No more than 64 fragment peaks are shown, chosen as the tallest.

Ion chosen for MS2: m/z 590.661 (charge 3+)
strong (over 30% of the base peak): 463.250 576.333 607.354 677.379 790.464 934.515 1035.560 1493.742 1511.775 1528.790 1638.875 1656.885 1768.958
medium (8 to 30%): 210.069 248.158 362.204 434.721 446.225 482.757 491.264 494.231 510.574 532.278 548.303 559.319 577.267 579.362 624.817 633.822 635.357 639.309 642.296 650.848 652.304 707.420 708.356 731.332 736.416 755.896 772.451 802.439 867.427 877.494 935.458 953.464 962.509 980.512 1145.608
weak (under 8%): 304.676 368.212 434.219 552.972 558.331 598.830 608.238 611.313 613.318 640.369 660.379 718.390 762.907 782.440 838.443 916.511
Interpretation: LKLDHQTGSLTITNTK - near certain, 99%
Modified residues: none | Chemical formula: C76H132N22O26 | Calculated mass: 1768.9683 Da | Bonds covered: 14 of 15 | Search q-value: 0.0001 | Precursor neutral mass: 1768.961 Da | Residues the ladder does not order: T15-K16
Peak annotations:
y2	248.16
y3	362.20
b6(2+)	368.21
y4-17	446.23
y4	463.25
int. LDHQ	494.23
y5	576.33
a5	579.36
b5	607.35
y12(2+)	650.85
y6	677.38
y13(2+)	708.36
b6-17	718.39
y14-18(2+)	755.90
y7-18	772.45
y7	790.46
y8	877.49
y9-18	916.51
y9	934.52
b9-18	962.51
b9	980.51
y10	1035.56
y11-18	1145.61
y14-17	1511.78
y14	1528.79
y15-18	1638.88
y15	1656.89

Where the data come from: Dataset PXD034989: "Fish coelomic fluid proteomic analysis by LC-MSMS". Enzymatic digestion was performed using trypsin. Instrument used: timsTOF Pro.